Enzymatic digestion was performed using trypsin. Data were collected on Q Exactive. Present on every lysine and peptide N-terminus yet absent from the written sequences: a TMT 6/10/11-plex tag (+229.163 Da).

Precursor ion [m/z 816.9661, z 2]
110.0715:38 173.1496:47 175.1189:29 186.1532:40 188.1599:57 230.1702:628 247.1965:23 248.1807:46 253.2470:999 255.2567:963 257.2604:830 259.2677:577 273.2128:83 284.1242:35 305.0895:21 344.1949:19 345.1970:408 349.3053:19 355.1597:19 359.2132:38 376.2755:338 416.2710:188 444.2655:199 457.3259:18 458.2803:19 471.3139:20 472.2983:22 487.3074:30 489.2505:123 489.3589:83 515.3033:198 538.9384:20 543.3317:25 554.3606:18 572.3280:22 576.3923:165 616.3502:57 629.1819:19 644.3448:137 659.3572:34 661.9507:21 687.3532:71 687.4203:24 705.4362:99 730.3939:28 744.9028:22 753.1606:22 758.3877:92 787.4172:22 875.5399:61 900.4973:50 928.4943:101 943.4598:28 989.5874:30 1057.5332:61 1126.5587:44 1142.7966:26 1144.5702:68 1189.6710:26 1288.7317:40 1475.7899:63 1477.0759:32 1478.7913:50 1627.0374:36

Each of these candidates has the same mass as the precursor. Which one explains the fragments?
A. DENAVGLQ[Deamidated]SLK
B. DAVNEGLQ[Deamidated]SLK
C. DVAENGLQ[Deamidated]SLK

Option: C; peptide: DVAENGLQ[Deamidated]SLK. b and y ions that find a matching peak: 11 for A, 12 for B and 16 for C.

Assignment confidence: 99%
Fragment ions: 230.1702 [intact tag], 345.1970 [b1], 376.2755 [y1], 444.2655 [b2], 515.3033 [b3], 416.2710 [a2], 576.3923 [y3], 644.3448 [b4], 928.4943 [b7], 705.4362 [y4], 758.3877 [b5], 489.3589 [y2], 1144.5702 [b9], 1057.5332 [b8], 875.5399 [y6], 616.3502 [a4], 900.4973 [a7], 1126.5587 [b9-H2O], 1288.7317 [y10], 487.3074 [a3], 989.5874 [y7], 730.3939 [a5], 1189.6710 [y9], 687.4203 [y4-H2O]